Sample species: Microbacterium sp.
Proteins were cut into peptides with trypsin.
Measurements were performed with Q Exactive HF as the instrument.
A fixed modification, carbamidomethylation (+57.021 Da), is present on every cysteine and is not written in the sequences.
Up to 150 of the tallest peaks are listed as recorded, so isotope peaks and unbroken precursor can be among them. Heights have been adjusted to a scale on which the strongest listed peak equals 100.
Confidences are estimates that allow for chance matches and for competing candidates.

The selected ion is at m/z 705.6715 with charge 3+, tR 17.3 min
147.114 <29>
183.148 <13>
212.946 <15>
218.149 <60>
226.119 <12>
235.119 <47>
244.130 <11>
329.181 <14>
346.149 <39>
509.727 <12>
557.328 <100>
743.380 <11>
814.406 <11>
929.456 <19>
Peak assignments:
* 557.33 = y5
* 218.15 = y2
* 235.12 = b2
* 346.15 = b3-18
* 147.11 = y1
* 929.46 = y9
* 329.18 = y3-18
* 244.13 = internal DK
Call: HPEHEALEDKDAADPLEAK - very likely, 90%
Elemental formula: C90H139N25O34; Theoretical neutral mass: 2113.9916 Da; Mass error: +0.5 ppm; Intensity explained: 81%; Backbone bonds with an ion: 5 of 18; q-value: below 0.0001; Protein match: Succinate--CoA ligase [ADP-forming] subunit beta (sucC, A0AAD3X1V0); Location: 219-237